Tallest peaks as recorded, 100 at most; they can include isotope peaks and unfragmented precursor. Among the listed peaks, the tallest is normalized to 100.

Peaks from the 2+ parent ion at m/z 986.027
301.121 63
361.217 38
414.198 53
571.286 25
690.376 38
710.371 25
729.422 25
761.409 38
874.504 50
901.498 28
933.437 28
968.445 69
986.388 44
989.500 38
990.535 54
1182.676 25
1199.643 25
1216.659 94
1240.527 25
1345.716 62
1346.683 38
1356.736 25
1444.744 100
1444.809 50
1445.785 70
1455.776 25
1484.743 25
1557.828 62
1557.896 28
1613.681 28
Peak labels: 361.22 y3, 414.20 b4, 690.38 y6, 761.41 y7, 874.50 y8, 1199.64 y11-NH3, 1216.66 y11, 1345.72 y12, 1444.74 y13, 1557.83 y14
Candidate: GDQLIVENLDLASLESVR (highly likely, 90%)
Mods: none; Elemental formula: C84H143N23O31; Monoisotopic mass: 1970.0320 Da; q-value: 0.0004; Protein match: Retinol dehydrogenase 12 (D915_004361, A0A2H1CF89); Location: 94-111; Precursor neutral mass: 1970.039 Da; Order taken from the database: G1-L4, N8-D10, S13-E15, S16-R18

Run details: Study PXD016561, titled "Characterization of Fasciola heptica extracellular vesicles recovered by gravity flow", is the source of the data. The sample comes from Fasciola hepatica. The study characterises the protein cargo of extracellular vesicles released in vitro by adult Fasciola hepatica and isolated by a gravity flow dialysis method, comparing it with vesicles from differential centrifugation, and tests their immunomodulatory effects on murine dendritic cells. The deposited data are a shotgun proteomics identification of the gravity-flow vesicles. Extracellular vesicles from 5 h adult worm excretory-secretory culture, concentrated by gravity flow dialysis (1000 kDa) and 0.2 µm filtered; in-solution trypsin digestion, C18 stage tip, nanoLC-ESI-MS/MS on Orbitrap Fusion, Mascot/Scaffold search. Cleavage enzyme: trypsin.